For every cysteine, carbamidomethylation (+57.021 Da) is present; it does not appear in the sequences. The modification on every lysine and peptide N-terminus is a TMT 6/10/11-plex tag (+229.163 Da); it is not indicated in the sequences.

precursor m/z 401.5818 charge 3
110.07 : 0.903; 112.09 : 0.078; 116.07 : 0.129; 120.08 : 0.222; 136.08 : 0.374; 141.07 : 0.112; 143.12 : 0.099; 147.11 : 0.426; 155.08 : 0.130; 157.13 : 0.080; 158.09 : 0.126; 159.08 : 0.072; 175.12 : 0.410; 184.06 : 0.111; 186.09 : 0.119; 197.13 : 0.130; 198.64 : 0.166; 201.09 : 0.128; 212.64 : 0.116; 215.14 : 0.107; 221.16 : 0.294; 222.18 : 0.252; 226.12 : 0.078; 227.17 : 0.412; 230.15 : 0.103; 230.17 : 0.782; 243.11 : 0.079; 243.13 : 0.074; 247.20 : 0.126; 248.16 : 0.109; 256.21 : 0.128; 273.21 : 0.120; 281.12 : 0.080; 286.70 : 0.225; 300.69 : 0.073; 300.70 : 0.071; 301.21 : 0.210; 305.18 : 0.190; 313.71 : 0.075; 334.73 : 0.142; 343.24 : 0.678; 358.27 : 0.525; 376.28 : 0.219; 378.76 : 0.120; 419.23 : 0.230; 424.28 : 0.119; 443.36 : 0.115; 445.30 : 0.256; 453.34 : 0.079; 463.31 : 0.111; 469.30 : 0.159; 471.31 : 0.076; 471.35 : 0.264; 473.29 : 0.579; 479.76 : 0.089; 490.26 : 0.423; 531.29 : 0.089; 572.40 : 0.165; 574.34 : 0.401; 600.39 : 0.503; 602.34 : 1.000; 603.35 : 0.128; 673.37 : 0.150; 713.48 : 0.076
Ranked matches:
#1 GACLVPK | doubtful
Matched peaks:
- whole tag, 230.17
- y3++, 286.70
- y4-NH3++, 334.73
- y4++, 343.24
- y1-H2O+, 358.27
- y1+, 376.28
- a3+, 490.26
- y3+, 572.40

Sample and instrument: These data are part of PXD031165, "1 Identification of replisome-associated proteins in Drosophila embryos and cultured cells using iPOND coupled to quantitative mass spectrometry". Species sampled: Drosophila melanogaster. Proteins were digested with trypsin. Peptides were fragmented with HCD.